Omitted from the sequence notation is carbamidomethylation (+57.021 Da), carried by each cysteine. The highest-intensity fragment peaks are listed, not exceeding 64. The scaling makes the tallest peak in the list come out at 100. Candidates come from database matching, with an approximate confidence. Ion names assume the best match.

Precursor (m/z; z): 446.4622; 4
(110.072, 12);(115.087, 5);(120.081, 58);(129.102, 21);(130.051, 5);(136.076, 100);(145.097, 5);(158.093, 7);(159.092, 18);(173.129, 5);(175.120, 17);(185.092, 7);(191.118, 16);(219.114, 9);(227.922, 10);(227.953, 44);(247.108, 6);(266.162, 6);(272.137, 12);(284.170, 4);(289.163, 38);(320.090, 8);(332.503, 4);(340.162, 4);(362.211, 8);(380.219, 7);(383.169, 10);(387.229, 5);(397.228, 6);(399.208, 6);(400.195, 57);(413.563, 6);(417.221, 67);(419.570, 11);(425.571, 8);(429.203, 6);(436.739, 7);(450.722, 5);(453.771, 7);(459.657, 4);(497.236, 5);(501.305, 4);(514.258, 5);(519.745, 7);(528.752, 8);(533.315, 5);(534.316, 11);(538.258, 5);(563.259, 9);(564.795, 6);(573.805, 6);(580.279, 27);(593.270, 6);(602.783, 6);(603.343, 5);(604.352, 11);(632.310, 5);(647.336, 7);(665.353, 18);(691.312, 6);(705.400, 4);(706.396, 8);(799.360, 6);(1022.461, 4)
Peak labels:
136.076 Y immonium
417.221 y_3
120.081 F immonium
400.195 b_6^2
289.163 y_2
580.279 y_4
159.092 W immonium
175.120 y_1
191.118 a_2
110.072 H immonium
272.137 y_2-17
219.114 b_2
563.259 y_4-17
528.752 b_9-18^2
158.093 y_1-17
399.208 y_3-18
691.312 y_5-18
593.270 b_10-18^2
266.162 internal HK
450.722 b_7^2
Top candidate: FAWHKETSSEYQNR
Match confidence: high, 99%
Alternative assignments: none
Mods: none
Molecular formula: C79H111N23O25
Precursor error: +4.2 ppm
Explained intensity: 59%
Bond coverage: 7 of 13
Protein match: Histamine N-methyltransferase (Hnmt, A0AAX6RA49)
Species: Heterocephalus glaber
Precursor neutral mass: 1781.820 Da
Order taken from the database: F1-A2, W3-E6, S8-E10

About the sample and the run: Species in the dataset: Mus musculus and Heterocephalus glaber. The sample: extract: in-gel tryptic digest. Enzymatic digestion was performed using trypsin. Fragmentation by HCD; spectra measured on Orbitrap Exploris 480.